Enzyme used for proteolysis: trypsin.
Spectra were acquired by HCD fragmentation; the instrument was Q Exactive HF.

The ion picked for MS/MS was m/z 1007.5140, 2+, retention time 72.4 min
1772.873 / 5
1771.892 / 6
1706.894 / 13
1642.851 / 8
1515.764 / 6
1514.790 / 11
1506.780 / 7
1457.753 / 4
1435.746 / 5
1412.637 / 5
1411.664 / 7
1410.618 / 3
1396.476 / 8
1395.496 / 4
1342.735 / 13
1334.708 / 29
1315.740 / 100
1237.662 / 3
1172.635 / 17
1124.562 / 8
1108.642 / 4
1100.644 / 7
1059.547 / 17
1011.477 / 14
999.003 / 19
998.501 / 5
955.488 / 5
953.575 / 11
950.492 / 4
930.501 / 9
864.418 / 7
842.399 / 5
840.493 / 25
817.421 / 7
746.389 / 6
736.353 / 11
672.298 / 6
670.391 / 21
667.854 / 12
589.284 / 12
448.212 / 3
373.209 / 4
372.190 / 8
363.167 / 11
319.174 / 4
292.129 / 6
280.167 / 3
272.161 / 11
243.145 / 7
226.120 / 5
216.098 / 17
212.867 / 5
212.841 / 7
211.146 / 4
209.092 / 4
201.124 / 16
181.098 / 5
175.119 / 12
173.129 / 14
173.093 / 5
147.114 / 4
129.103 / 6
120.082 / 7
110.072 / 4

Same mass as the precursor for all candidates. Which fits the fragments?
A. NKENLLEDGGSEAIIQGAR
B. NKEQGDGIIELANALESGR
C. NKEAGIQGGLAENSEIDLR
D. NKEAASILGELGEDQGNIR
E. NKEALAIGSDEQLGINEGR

Candidate B, NKEQGDGIIELANALESGR. Match counts for b and y ions: 6 for A, 19 for B, 7 for C, 6 for D and 6 for E.

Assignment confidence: very strong, 99%
Peak labels: 175.119 -> y1, 319.174 -> y3, 448.212 -> y4, 746.389 -> y7, 817.421 -> y8, 930.501 -> y9, 1059.547 -> y10, 1172.635 -> y11, 1342.735 -> y13, 1457.753 -> y14, 1514.790 -> y15, 1642.851 -> y16, 1771.892 -> y17, 950.492 -> y18^2+, 243.145 -> b2, 372.190 -> b3, 672.298 -> b6, 842.399 -> b8, 955.488 -> b9, 226.120 -> b2-NH3, 1435.746 -> b14-H2O, 998.501 -> precursor-H2O^2+, 999.003 -> precursor-NH3^2+